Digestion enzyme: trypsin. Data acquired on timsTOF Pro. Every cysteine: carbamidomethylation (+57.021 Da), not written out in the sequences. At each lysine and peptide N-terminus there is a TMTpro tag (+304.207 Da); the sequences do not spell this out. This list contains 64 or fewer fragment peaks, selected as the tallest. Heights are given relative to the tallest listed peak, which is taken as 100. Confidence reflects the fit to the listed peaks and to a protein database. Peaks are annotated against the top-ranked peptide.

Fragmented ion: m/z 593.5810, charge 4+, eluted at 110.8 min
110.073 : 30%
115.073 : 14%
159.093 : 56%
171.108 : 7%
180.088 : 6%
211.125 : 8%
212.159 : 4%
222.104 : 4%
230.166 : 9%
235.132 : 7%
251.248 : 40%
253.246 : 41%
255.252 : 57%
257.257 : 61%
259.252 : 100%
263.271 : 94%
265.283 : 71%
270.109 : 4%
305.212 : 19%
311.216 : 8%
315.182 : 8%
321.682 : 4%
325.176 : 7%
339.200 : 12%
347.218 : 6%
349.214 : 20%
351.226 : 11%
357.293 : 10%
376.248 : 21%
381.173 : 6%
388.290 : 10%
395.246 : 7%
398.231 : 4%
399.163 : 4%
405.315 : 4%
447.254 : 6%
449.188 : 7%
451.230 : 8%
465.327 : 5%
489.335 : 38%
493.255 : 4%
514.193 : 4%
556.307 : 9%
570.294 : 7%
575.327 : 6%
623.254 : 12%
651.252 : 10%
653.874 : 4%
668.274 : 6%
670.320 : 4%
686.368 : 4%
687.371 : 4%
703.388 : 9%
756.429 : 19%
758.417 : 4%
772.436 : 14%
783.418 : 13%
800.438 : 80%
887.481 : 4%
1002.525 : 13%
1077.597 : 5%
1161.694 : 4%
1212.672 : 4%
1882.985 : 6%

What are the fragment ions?
ion	m/z
y4	575.327
y5 +Q	703.388
y6 +P	800.438
y12	1882.985
b1 +A	376.248
b2 +L	489.335
b5 +PWD	887.481
b6 +D	1002.525
b7^2 +H	570.294
y5-NH3	686.368
y6-NH3	783.418
internal-PQI	339.200
internal-PWD	399.163
internal-PWDD	514.193
internal-PWDDH	651.252
Imm-H	110.073
Imm-W	159.093
tag ion	305.212

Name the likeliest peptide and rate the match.
ALPWDDHKPQITWR
Certainty: 99%

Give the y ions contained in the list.
y4, y5, y6 and y12.

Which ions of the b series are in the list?
b1, b2, b5, b6 and b7.

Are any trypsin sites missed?
Zero missed sites.

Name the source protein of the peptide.
Elongator complex protein 1 (Elp1, G3H9F5), residues 188 to 201.